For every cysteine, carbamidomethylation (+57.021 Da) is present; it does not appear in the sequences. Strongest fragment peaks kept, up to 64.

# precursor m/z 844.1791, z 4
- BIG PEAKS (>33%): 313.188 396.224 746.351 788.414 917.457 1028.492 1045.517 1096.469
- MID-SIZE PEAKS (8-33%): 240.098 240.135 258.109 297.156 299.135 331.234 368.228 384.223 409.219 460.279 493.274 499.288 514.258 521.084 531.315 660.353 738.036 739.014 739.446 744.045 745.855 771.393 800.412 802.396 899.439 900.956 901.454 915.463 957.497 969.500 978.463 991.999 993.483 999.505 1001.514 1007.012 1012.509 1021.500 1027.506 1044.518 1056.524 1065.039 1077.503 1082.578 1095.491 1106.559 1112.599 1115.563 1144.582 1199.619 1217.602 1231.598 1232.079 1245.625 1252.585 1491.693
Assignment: AQLATEKEQLSSEKEQLSQTVQEQEAELAK
Probability: 0.99
Modifications: none
Elemental formula: C141H237N39O56
Intensity explained: 60%
Backbone bonds with an ion: 17 of 29
Protein's organism: Myxococcus xanthus
Observed mass: 3372.687 Da
Fragment ions:
m/z 1045.517: y9
m/z 917.457: y8
m/z 1028.492: y9-17
m/z 313.188: b3
m/z 788.414: y7
m/z 1106.559: b20-18^2
m/z 1144.582: y10
m/z 531.315: y5
m/z 660.353: y6
m/z 514.258: y9-18^2
m/z 901.454: b16^2 iso1
m/z 331.234: y3
m/z 957.497: b17^2
m/z 771.393: y7-17
m/z 1112.599: b10
m/z 258.109: int. EQ
m/z 900.956: b16^2
m/z 460.279: y4
m/z 1027.506: y9-18
m/z 1065.039: b19^2
m/z 1245.625: y11
m/z 240.098: int. EQ-18
m/z 1056.524: b19-17^2
m/z 999.505: b9
m/z 899.439: y8-18
m/z 1115.563: b20^2
m/z 744.045: b20^3
m/z 991.999: b18-18^2
m/z 1199.619: b11
m/z 384.223: b4
m/z 499.288: int. KEQL
m/z 1044.518: y18^2

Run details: The sample was obtained from Myxococcus xanthus DK 1622. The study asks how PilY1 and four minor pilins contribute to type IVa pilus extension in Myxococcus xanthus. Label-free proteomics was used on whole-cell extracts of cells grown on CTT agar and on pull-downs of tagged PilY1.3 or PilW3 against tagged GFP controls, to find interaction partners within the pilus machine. Conditions of this sample: strain: DK1622 derivative. Enzyme used for proteolysis: trypsin. Instrument: Q Exactive.